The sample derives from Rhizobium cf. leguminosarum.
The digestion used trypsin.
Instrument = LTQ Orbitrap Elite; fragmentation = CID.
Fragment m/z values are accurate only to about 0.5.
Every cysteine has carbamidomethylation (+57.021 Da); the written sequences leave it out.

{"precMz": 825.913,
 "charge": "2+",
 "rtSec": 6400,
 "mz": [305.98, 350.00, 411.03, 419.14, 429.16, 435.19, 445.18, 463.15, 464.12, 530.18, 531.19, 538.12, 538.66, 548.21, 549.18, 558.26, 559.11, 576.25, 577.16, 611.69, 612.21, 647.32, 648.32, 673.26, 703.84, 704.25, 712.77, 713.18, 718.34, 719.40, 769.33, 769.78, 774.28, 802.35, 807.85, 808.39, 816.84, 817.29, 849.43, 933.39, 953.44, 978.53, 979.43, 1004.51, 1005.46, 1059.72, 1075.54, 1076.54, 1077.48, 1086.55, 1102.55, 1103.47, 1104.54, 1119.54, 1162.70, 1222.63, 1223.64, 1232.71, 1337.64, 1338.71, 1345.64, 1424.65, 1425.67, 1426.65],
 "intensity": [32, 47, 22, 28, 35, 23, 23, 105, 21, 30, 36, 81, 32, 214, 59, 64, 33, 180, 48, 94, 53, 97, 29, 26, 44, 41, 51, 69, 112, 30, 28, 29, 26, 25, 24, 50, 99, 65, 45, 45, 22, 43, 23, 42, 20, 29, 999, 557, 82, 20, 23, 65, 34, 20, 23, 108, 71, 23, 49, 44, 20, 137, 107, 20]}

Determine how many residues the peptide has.
Residues: 14.

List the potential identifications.
LLSDFPEMAVEIMR [0.99]

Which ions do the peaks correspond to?
419.14 is y3, 548.21 is y4, 647.32 is y5, 718.34 is y6, 849.43 is y7, 978.53 is y8, 1075.54 is y9, 538.12 is y9++, 1222.63 is y10, 611.69 is y10++, 1337.64 is y11, 1424.65 is y12, 712.77 is y12++, 769.33 is y13++, 429.16 is b4, 576.25 is b5, 673.26 is b6, 802.35 is b7, 933.39 is b8, 1004.51 is b9, 1103.47 is b10, 1232.71 is b11, 1345.64 is b12, 531.19 is y4-NH3, 558.26 is b5-H2O, 816.84 is precursor-H2O++, 549.18 is y4 iso1, 577.16 is b5 iso1, 648.32 is y5 iso1, 719.40 is y6 iso1, 979.43 is y8 iso1, 1005.46 is b9 iso1, 1076.54 is y9 iso1, 1104.54 is b10 iso1, 1223.64 is y10 iso1, 1338.71 is y11 iso1, 1425.67 is y12 iso1